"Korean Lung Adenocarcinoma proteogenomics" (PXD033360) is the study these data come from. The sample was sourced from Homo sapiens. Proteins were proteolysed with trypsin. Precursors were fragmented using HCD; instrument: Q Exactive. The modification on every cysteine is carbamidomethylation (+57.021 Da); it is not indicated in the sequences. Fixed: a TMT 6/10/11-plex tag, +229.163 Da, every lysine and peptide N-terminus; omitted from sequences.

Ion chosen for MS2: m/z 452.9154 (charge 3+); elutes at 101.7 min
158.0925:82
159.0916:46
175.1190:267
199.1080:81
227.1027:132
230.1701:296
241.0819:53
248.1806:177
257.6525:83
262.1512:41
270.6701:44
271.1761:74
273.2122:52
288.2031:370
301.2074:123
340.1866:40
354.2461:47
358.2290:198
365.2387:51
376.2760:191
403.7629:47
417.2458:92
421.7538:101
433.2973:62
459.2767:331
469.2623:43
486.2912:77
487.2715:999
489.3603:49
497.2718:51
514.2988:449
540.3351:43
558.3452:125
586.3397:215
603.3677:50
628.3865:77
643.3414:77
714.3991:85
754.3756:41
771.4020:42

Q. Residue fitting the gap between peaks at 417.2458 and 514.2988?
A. The two peaks differ by 97.0530; this matches proline (P), residue mass 97.0528.

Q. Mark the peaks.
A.
158.0925 → y1-NH3
175.1190 → y1
199.1080 → EP-CO internal
227.1027 → EP internal
230.1701 → cleaved tag
257.6525 → y4++
271.1761 → y2-NH3
273.2122 → a1
288.2031 → y2
301.2074 → b1
340.1866 → PEL internal
358.2290 → b2
417.2458 → y3
459.2767 → a3
469.2623 → b3-H2O
487.2715 → b3
497.2718 → y4-NH3
514.2988 → y4
558.3452 → a4
586.3397 → b4
643.3414 → y5
714.3991 → b5
754.3756 → y6-NH3
771.4020 → y6

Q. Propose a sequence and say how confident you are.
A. AGEVQEPELR (high, 99%)

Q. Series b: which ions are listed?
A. b1, b2, b3, b4 and b5.

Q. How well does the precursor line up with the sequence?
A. The calculated value is m/z 452.9155, and the resulting error is -0.3 ppm.

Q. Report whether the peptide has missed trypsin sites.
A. Zero missed sites.